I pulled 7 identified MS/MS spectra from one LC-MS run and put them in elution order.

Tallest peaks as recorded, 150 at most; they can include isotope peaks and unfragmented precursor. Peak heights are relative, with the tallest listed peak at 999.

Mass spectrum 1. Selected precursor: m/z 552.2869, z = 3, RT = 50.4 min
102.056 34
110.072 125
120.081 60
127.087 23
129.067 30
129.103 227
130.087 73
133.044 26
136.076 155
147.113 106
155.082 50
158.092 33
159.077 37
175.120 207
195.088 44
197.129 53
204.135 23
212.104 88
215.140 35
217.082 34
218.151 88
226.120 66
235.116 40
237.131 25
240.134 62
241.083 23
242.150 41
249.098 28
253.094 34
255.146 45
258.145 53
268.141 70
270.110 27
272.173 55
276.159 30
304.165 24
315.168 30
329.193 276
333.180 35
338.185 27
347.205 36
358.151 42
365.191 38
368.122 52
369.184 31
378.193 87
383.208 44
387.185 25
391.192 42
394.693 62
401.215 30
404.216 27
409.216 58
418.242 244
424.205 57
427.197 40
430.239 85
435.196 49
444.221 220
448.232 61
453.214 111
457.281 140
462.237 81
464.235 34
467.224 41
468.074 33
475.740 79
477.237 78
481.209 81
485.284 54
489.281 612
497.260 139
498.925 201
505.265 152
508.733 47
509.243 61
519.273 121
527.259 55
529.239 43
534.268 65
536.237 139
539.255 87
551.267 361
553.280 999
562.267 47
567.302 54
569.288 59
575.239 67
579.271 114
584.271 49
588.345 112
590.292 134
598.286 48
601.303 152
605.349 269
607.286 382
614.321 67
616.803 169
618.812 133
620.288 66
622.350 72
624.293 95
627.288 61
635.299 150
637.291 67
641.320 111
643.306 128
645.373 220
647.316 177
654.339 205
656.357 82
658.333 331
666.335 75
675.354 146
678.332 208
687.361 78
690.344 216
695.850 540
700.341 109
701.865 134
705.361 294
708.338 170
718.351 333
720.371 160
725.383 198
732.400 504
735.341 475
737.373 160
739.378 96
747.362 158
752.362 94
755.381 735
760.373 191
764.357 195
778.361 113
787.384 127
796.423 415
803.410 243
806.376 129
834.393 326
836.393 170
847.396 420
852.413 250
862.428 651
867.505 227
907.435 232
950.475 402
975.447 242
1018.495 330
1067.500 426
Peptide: VPPPEASSSASGVAAATR (prob. 90%)
Protein: Cyclin, putative (BN1205_081580, V4ZEG3) | Protein's organism: Toxoplasma gondii
Explained peaks: y_1 (175.120); y_3 (347.205); y_4 (418.242); y_5 (489.281); y_6 (588.345); y_7 (645.373); y_8 (732.400); b_2 (197.129); b_9 (852.413); b_12 (1067.500); y_1-17 (158.092); y_3-18 (329.193); y_4-17 (401.215); y_14-17(2+) (624.293); b_8-18 (747.362); b_9-18 (834.393); imm(E) (102.056)

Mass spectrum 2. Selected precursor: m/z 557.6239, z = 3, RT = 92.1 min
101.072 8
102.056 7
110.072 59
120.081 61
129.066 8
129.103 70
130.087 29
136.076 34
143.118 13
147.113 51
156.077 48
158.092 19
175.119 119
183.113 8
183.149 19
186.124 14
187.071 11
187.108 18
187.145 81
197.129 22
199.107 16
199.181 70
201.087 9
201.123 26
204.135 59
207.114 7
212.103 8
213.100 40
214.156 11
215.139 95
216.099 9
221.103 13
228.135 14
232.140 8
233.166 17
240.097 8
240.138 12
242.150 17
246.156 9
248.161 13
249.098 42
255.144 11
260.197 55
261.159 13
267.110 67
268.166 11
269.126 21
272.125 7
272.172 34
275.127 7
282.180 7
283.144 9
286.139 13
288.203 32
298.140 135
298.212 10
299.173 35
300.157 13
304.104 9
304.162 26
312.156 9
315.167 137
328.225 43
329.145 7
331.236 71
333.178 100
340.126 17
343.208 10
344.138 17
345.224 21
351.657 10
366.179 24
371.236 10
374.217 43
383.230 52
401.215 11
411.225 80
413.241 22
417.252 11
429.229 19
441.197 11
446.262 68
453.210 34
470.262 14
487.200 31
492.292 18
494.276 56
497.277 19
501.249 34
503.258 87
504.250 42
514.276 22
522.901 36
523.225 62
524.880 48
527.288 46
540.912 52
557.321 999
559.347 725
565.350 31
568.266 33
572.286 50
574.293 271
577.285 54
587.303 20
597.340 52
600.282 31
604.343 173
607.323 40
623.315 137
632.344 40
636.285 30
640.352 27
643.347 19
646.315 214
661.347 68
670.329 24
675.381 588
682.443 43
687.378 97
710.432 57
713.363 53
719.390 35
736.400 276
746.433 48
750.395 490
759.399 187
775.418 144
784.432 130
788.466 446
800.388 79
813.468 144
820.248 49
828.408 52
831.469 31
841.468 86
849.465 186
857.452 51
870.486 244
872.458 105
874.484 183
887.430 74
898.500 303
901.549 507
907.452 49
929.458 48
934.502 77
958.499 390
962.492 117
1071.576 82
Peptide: LFDSHISSPLAEQAR (prob. 99%)
Protein: TBC domain-containing protein (BN1205_036470, B9QQE8) | Protein's organism: Toxoplasma gondii
Explained peaks: y_1 (175.119); y_2 (246.156); y_3 (374.217); y_4 (503.258); y_5 (574.293); y_6 (687.378); y_7 (784.432); y_9 (958.499); y_10 (1071.576); b_2 (261.159); b_5 (600.282); b_6 (713.363); b_7 (800.388); b_8 (887.430); y_1-17 (158.092); y_10-18(2+) (527.288); a_2 (233.166); a_5 (572.286); imm(Q) (101.072); imm(E) (102.056); imm(H) (110.072); imm(F) (120.081)
Likely also present: TLLIATSVAAR (2+), giving b_2 (215.139); b_3 (328.225); y_6 (604.343); y_7 (675.381); y_8 (788.466); y_9 (901.549)

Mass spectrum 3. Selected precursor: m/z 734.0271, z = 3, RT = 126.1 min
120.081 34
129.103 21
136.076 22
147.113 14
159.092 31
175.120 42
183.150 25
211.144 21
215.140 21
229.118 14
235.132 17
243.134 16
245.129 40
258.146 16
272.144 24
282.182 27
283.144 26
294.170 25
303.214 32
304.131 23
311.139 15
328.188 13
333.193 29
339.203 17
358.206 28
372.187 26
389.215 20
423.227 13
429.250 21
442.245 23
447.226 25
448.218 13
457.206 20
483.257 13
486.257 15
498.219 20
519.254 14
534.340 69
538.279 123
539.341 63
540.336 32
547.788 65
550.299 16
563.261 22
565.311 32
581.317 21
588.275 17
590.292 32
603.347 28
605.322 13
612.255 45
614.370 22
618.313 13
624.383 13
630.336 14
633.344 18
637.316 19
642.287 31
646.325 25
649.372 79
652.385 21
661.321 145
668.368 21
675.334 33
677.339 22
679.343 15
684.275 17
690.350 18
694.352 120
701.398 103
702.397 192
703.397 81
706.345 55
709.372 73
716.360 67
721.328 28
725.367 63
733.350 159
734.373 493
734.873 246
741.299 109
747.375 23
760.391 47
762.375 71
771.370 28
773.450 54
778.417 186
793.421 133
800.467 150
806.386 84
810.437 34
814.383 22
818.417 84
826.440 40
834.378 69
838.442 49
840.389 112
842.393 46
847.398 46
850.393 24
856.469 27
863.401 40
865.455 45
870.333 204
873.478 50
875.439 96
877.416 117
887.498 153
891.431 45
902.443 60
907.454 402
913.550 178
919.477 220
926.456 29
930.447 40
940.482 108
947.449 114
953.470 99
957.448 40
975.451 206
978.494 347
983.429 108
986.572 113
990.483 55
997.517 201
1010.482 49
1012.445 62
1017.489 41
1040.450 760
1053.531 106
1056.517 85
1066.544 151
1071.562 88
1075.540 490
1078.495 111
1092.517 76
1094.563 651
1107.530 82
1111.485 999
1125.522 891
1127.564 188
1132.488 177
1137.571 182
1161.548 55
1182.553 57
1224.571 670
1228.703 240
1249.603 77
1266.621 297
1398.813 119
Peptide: LGDRPLGEDGDPAEEDFVLR (prob. 99%)
Protein: Leucine rich repeat protein (BN1205_097430, B6K924) | Protein's organism: Toxoplasma gondii
Explained peaks: y_1 (175.120); y_4 (534.340); y_5 (649.372); y_6 (778.417); y_7 (907.454); y_8 (978.494); y_9 (1075.540); y_9(2+) (538.279); b_4 (442.245); b_6 (652.385); b_8 (838.442); b_9 (953.470); b_10 (1010.482); b_11 (1125.522); b_11(2+) (563.261); y_6-18 (760.391); a_3 (258.146); a_6 (624.383); imm(F) (120.081)

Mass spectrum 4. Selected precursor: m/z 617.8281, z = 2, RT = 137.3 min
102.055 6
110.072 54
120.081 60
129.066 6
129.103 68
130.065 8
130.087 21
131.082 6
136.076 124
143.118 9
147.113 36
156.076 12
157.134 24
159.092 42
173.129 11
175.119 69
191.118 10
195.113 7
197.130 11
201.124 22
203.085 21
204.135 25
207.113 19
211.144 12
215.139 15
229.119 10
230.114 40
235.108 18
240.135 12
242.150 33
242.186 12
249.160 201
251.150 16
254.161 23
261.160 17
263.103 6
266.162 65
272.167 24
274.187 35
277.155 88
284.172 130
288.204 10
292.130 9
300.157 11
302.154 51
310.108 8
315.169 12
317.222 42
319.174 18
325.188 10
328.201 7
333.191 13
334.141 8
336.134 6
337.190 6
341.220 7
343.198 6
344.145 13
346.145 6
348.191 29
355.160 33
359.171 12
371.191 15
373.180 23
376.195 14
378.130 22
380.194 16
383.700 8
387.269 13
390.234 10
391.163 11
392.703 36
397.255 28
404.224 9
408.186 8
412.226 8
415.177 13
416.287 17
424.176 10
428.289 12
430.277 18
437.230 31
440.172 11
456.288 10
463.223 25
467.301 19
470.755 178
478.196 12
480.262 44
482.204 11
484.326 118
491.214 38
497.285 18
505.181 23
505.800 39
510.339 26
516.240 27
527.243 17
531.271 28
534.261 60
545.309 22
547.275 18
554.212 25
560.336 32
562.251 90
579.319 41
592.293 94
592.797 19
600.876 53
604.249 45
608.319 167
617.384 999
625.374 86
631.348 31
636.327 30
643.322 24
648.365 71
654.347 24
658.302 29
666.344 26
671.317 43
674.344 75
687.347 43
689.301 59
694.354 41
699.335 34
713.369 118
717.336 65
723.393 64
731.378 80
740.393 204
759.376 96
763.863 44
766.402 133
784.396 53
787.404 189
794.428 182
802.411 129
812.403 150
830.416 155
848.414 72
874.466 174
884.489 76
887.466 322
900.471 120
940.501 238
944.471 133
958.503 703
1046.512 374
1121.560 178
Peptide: LYAFDDLIHK (prob. 99%)
Protein: AMP-binding enzyme domain-containing protein (BN1205_004020, B9QDD7) | Protein's organism: Toxoplasma gondii
Explained peaks: y_1 (147.113); y_2 (284.172); y_3 (397.255); y_4 (510.339); y_5 (625.374); y_6 (740.393); y_7 (887.466); y_8 (958.503); y_9 (1121.560); b_2 (277.155); b_3 (348.191); y_1-18 (129.103); y_1-17 (130.087); y_2-18 (266.162); y_8-18 (940.501); y_8-18(2+) (470.755); a_2 (249.160); internal-AFD (334.141); internal-DDL (344.145); internal-FDD (378.130); internal-FDDL (491.214); imm(H) (110.072); imm(F) (120.081); imm(Y) (136.076)

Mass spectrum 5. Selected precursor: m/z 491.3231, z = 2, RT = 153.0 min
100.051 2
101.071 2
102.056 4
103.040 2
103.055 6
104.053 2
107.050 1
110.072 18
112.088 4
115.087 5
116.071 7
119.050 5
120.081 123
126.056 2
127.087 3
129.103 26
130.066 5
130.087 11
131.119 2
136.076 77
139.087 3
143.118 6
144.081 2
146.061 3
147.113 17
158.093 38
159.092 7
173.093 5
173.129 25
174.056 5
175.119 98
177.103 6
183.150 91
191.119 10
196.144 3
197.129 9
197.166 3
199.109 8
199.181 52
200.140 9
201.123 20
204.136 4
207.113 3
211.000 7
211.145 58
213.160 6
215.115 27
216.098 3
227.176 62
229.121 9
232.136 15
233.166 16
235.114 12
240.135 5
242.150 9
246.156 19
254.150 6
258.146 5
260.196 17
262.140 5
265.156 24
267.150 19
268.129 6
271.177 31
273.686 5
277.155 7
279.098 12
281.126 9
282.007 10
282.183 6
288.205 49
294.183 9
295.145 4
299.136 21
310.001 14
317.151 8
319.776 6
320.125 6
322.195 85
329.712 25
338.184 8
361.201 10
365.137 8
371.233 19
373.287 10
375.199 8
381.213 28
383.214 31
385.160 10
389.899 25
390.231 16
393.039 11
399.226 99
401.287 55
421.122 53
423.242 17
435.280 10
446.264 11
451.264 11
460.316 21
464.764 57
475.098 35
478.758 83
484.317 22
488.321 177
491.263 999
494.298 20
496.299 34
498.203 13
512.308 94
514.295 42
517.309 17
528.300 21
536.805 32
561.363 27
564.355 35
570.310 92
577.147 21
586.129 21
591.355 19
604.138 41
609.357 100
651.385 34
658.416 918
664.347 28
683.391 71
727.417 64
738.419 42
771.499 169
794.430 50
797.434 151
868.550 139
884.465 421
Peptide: IPLPTSLIK (prob. 99%)
Protein: Protein transport protein SEC31 (BN1205_014910, A0A125YQS3) | Protein's organism: Toxoplasma gondii
Explained peaks: y_1 (147.113); y_2 (260.196); y_3 (373.287); y_4 (460.316); y_5 (561.363); y_6 (658.416); y_6(2+) (329.712); y_7 (771.499); y_8 (868.550); b_2 (211.145); b_6 (609.357); y_1-18 (129.103); y_1-17 (130.087); b_6-18 (591.355); a_2 (183.150); internal-LPTS (399.226); internal-PTSLI (512.308)

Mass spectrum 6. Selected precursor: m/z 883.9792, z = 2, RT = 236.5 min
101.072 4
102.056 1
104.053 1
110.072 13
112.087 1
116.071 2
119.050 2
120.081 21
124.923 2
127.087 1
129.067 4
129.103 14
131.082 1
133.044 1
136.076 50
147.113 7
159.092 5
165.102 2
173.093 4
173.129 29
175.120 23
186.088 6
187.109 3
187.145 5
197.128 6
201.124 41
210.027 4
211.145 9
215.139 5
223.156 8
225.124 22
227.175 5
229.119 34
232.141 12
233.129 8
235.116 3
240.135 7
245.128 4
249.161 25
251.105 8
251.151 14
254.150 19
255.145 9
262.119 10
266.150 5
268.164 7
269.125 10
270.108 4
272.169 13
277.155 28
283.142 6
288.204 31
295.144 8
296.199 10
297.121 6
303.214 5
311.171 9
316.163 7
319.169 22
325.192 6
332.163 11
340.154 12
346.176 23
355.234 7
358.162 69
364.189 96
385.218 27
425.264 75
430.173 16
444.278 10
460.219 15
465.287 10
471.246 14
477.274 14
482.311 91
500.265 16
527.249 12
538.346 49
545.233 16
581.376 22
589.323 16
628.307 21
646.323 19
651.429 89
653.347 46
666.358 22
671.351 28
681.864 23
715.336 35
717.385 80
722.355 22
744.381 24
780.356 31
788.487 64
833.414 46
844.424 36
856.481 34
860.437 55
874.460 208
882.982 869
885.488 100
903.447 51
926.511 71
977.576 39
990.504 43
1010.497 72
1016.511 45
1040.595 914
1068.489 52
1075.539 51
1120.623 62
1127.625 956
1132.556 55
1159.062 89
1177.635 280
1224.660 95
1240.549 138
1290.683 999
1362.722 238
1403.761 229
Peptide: SLYLYSPSFQVPLPR (prob. 99%)
Protein: RNA polymerase II associated Paf1 complex component PAF1 (BN1205_002160, B6KHH8) | Protein's organism: Toxoplasma gondii
Explained peaks: y_1 (175.120); y_2 (272.169); y_4 (482.311); y_5 (581.376); y_9 (1040.595); y_10 (1127.625); y_11 (1290.683); y_12 (1403.761); b_2 (201.124); b_3 (364.189); b_4 (477.274); y_2-17 (255.145); y_4-17 (465.287); y_8-17 (926.511); b_3-18 (346.176); a_2 (173.129); internal-VP (197.128); internal-PL (211.145); internal-LY-28 (249.161); internal-YS (251.105); internal-LY (277.155); internal-PSF (332.163); internal-PSFQ (460.219); internal-YLYS (527.249); imm(Q) (101.072); imm(R-17) (112.087); imm(F) (120.081); imm(Y) (136.076)

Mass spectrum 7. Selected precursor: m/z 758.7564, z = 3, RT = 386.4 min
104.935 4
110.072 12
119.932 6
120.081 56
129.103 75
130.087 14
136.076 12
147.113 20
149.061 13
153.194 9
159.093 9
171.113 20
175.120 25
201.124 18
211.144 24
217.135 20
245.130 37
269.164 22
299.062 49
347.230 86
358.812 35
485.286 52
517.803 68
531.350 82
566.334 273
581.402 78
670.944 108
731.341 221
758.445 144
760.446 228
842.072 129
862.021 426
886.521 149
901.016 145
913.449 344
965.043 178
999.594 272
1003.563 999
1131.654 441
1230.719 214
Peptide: TPFQDAALSIVKGAAC[Carbamidomethyl]IALSLK (prob. 90%)
Explained peaks: y_1 (147.113); y_3 (347.230); y_5 (531.350); y_10 (1003.563); y_11 (1131.654); y_11(2+) (566.334); y_12 (1230.719); y_18(2+) (901.016); y_19(2+) (965.043); b_7 (731.341); y_1-18 (129.103); y_1-17 (130.087); b_9-18 (913.449); a_2 (171.113); internal-LS (201.124); internal-PF-28 (217.135); internal-PF (245.130); imm(F) (120.081)

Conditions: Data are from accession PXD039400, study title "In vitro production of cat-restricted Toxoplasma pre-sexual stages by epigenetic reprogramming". Organisms in this study: Homo sapiens and Toxoplasma gondii RH. Recorded for this sample: strain: RH AP2XII-1 mAID / AP2XI-2 mAID; material: infected human foreskin fibroblast cells; genotype: AP2XII-1 and AP2XI-2 conditional double knockdown (auxin-inducible degron); treatment: indole-3-acetic acid (AP2 depletion); time: 48 h; medium: DMEM with 10% fetal bovine serum. Proteins were proteolysed with trypsin. Instrument of acquisition: Q Exactive HF.